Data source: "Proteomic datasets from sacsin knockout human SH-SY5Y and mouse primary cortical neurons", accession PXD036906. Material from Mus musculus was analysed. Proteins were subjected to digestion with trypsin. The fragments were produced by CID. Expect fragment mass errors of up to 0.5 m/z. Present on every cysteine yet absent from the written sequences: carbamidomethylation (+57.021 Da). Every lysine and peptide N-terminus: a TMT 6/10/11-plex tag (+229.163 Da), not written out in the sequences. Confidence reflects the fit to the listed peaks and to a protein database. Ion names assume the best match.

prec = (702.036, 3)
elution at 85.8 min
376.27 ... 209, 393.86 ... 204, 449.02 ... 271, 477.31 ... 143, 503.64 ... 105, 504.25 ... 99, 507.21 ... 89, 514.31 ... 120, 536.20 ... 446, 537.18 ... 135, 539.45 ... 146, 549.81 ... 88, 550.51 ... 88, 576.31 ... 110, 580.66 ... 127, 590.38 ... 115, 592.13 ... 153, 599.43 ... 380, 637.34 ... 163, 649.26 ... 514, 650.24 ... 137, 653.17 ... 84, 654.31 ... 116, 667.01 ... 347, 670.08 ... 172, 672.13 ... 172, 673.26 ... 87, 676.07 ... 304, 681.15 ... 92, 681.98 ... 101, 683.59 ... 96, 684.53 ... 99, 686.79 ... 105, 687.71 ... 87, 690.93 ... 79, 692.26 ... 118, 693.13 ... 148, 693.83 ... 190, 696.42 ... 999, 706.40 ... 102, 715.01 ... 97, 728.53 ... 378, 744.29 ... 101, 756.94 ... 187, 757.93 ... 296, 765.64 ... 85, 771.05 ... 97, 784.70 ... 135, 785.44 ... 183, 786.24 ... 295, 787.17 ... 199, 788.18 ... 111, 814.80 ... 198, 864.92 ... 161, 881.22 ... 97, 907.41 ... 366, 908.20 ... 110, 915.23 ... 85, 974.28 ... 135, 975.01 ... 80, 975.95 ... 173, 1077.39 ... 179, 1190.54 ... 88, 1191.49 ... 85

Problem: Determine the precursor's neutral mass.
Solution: The expression (m/z − 1.00728) × 3 evaluates to 2103.086 Da.

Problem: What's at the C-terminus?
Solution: K, lysine.

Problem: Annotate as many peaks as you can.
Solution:
ion	m/z
y1 +K	376.27
y2 +C	536.20
y3 +L	649.26
y4 +H	786.24
y6^2 +LQ	514.31
y7^2 +A	549.81
y8^2 +V	599.43
y11^2 +ISD	756.94
y12^2 +D	814.80
b3 +SCD	592.13
b6 +ISD	907.41
b7^2 +V	503.64
b8 +A	1077.39
b8^2	539.45
b9 +L	1190.54
b11^2 +QH	728.53
b12^2 +L	784.70
b13^2 +C	864.92
y2+i	537.18
y3+i	650.24

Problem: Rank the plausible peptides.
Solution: SCDISDVALQHLCK
Reliability: confident, 99%

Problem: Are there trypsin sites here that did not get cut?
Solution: No site was missed.

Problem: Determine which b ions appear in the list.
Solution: b3, b6, b7, b8, b9, b11, b12 and b13.

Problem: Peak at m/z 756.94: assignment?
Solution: Peak m/z 756.94 -> y11^2: the last 11 residues (ISDVALQHLCK), charge 2+.

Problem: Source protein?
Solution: Protein AMN1 homolog (Amn1, B8JKV0), residues 70 to 83.